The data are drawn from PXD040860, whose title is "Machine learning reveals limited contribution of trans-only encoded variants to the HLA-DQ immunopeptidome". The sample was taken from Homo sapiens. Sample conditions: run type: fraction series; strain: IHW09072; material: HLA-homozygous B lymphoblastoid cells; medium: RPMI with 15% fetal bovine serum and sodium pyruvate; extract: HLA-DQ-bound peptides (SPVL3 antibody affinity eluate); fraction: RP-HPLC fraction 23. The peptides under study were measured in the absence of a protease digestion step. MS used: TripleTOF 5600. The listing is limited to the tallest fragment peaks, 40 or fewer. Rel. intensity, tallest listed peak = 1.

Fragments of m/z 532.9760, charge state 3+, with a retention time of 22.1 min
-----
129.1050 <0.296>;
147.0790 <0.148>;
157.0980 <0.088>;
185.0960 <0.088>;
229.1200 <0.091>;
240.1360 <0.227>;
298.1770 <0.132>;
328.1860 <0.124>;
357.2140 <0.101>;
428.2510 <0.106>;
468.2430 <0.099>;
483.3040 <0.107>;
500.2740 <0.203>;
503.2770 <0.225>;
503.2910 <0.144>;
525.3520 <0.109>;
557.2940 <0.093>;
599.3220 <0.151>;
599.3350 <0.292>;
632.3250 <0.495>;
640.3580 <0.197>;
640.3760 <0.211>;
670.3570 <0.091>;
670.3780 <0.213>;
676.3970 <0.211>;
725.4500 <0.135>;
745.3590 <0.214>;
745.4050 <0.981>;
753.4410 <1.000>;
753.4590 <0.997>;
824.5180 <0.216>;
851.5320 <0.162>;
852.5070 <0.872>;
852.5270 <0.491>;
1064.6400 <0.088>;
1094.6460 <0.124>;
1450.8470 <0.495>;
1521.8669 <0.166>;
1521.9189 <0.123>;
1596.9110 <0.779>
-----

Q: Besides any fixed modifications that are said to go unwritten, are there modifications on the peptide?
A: No.

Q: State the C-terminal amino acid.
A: Glycine (G).

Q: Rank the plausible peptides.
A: {"SPLKVDLVLEKEVAG": "very high, 99%"}

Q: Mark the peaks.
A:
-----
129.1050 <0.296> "?";
147.0790 <0.148> "y(2)";
157.0980 <0.088> "a(2)";
185.0960 <0.088> "?";
229.1200 <0.091> "int DL";
240.1360 <0.227> "?";
298.1770 <0.132> "b(3)";
328.1860 <0.124> "int VDL";
357.2140 <0.101> "int KEV";
428.2510 <0.106> "int KEVA";
468.2430 <0.099> "?";
483.3040 <0.107> "b(9)^2";
500.2740 <0.203> "int LEKE";
503.2770 <0.225> "y(5)";
503.2910 <0.144> "?";
525.3520 <0.109> "?";
557.2940 <0.093> "?";
599.3220 <0.151> "?";
599.3350 <0.292> "?";
632.3250 <0.495> "y(6)";
640.3580 <0.197> "b(6)";
640.3760 <0.211> "?";
670.3570 <0.091> "?";
670.3780 <0.213> "?";
676.3970 <0.211> "b(12)^2";
725.4500 <0.135> "?";
745.3590 <0.214> "?";
745.4050 <0.981> "y(7)";
753.4410 <1.000> "?";
753.4590 <0.997> "b(7)";
824.5180 <0.216> "?";
851.5320 <0.162> "?";
852.5070 <0.872> "?";
852.5270 <0.491> "b(8)";
1064.6400 <0.088> "?";
1094.6460 <0.124> "b(10)";
1450.8470 <0.495> "b(13)";
1521.8669 <0.166> "b(14)";
1521.9189 <0.123> "?";
1596.9110 <0.779> "precursor"
-----

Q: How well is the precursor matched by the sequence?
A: Against the calculated m/z of 532.9784, the error is -4.5 ppm.